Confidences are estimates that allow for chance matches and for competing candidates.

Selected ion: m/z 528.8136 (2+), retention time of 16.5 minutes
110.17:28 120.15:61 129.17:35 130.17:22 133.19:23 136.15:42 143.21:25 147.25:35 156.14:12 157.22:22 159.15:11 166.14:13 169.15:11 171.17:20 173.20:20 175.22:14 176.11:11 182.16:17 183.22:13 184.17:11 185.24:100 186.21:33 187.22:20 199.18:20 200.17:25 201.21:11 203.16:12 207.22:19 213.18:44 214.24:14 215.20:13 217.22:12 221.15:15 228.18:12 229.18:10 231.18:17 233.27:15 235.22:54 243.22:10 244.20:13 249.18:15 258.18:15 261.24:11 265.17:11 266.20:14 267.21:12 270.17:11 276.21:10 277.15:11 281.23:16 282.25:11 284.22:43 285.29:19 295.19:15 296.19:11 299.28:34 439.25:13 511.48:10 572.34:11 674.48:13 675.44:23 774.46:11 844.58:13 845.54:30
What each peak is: 147.25 y1 +K; 674.48 y6; 844.58 y8 +AV; 213.18 b2 +LV; 129.17 y1-H2O; 185.24 a2; 266.20 b3-H2O or y2-H2O; 284.22 y2 or b3; 110.17 immonium H; 136.15 immonium Y
Sequence: LVAVGYGIHK
Probability correct: 0.90
PTMs: none
Calculated monoisotopic mass: 1055.6128 Da
Mass error: -0.1 ppm
Intensity explained: 28%
Protein match: Elongation factor 1-beta' (552649, A0A7M7R9H2)
Species: Apis mellifera
Residues whose order the peaks leave open: L1-V2, A3-V4, G5-H9

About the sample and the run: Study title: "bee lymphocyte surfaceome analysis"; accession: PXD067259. Sample origin: Apis mellifera. Digestion was done with trypsin. Data were collected with HCD fragmentation on Orbitrap Exploris 240. The fragment scans are low resolution (about ±0.5 m/z).